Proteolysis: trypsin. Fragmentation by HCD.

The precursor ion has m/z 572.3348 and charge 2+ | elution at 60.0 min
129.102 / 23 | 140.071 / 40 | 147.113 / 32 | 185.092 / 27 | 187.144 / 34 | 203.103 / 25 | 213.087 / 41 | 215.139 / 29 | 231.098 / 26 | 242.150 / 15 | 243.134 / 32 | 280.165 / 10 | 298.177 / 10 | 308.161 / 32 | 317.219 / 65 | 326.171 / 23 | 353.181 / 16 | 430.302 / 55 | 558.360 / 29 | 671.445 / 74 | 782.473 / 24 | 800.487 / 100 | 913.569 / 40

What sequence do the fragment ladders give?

The precursor's neutral mass is 1142.655 Da, given m/z 572.3348 and charge 2+.

y ladder, starting at 19.018 for water plus a proton, read from the C-terminus:
y1 147.113: +128.095 = K
y3 317.219: +170.106 = a gap consistent with A + V, or G + L/I
y4 430.302: +113.083 = L/I
y5 558.360: +128.058 = Q
y6 671.445: +113.085 = L/I
y7 800.487: +129.042 = E
y8 913.569: +113.082 = L/I
Subtract the last y ion from the whole peptide (MH+): 230.09 = a gap consistent with E + T, or M + V

What the steps support is <gap 230.09>LELQL<gap 170.106>K; they leave the rest open. I and L are not distinguished.

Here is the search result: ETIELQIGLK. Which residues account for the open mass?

ET accounts for the 230.09 gap (calc. 230.090).
GL accounts for the 170.106 gap (calc. 170.106).
Peptide mass: 1142.655 Da (calculated).

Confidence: high, 99%
Assigned peaks: 129.102: y1-18; 147.113: y1; 187.144: int(TI-28); 203.103: a2; 213.087: b2-18; 215.139: int(TI); 231.098: b2; 242.150: int(LQ); 243.134: int(IE); 317.219: y3; 326.171: b3-18; 430.302: y4; 558.360: y5; 671.445: y6; 782.473: y7-18; 800.487: y7; 913.569: y8